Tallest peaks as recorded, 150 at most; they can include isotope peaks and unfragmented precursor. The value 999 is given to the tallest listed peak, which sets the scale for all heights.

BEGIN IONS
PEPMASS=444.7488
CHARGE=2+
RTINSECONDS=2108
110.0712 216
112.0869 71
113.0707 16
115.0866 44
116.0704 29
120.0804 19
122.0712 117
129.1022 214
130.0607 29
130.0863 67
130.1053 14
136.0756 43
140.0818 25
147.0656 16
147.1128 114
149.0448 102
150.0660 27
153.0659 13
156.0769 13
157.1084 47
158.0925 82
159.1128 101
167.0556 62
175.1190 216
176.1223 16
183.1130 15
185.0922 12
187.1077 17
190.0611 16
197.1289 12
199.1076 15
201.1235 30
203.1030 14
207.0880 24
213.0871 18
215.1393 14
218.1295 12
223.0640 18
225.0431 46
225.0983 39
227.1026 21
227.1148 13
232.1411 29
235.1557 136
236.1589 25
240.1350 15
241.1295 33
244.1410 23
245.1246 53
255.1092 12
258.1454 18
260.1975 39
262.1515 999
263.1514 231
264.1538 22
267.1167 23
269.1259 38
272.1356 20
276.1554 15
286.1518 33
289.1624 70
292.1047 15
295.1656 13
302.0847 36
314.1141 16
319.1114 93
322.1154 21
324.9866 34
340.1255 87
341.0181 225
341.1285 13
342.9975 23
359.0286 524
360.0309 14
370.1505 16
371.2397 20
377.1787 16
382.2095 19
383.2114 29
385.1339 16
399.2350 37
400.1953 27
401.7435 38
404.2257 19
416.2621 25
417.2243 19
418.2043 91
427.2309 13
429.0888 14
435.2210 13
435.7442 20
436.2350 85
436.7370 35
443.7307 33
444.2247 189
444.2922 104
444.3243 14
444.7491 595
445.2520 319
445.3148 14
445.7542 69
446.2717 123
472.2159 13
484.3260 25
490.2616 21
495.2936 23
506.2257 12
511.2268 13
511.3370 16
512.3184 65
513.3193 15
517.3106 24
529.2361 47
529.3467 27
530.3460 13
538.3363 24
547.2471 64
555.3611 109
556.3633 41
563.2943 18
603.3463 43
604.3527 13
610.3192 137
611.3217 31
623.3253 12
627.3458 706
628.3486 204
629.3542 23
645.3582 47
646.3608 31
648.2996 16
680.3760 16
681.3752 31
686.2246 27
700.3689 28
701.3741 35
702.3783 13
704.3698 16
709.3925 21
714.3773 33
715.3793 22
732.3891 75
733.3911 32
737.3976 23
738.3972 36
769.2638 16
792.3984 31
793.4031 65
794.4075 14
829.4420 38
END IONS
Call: REILDSR
P(correct): 99%
Modified residues: none | Cleavages seen: 6 of 6 | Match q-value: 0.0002 | Protein: Enolase (eno, A0A857DMN4) | Position in protein: 10-16 | Species: Dehalobacter restrictus | Neutral mass: 887.483 Da | Peptide ends: one end was not made by the enzyme | Order taken from the database: none
Annotated peaks: [(262.1515, "y2"), (627.3458, "b5"), (444.7491, "precursor++"), (445.2520, "precursor++ isotope"), (175.1190, "y1"), (628.3486, "b5 isotope"), (610.3192, "b5-NH3"), (436.2350, "precursor-NH3++"), (158.0925, "y1-NH3"), (732.3891, "y6"), (112.0869, "immonium R-NH3"), (445.7542, "precursor++ 2nd isotope"), (512.3184, "b4"), (245.1246, "y2-NH3"), (157.1084, "y1-H2O"), (603.3463, "y5"), (269.1259, "b2-NH3"), (399.2350, "b3"), (436.7370, "precursor-NH3++ isotope"), (286.1518, "b2"), (714.3773, "b6"), (733.3911, "y6 isotope"), (611.3217, "b5-NH3 isotope"), (484.3260, "a4"), (244.1410, "y2-H2O"), (629.3542, "b5 2nd isotope"), (495.2936, "b4-NH3"), (715.3793, "b6 isotope"), (490.2616, "y4"), (435.7442, "precursor-H2O++"), (371.2397, "a3"), (382.2095, "b3-NH3"), (176.1223, "y1 isotope"), (377.1787, "y3"), (513.3193, "b4 isotope"), (604.3527, "y5 isotope")]

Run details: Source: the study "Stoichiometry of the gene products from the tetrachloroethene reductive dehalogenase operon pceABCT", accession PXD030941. Biological source: Dehalobacter restrictus. Sonication lysis, ultracentrifugation into soluble and membrane fractions, RapiGest, reduction/alkylation, Trypsin/LysC digestion, C18 stage tip; nanoLC C18 150 min gradient on Orbitrap Exploris 480, DDA top10 HCD. Digestion protease: trypsin. Spectra were acquired by HCD fragmentation; the instrument was Orbitrap Exploris 480.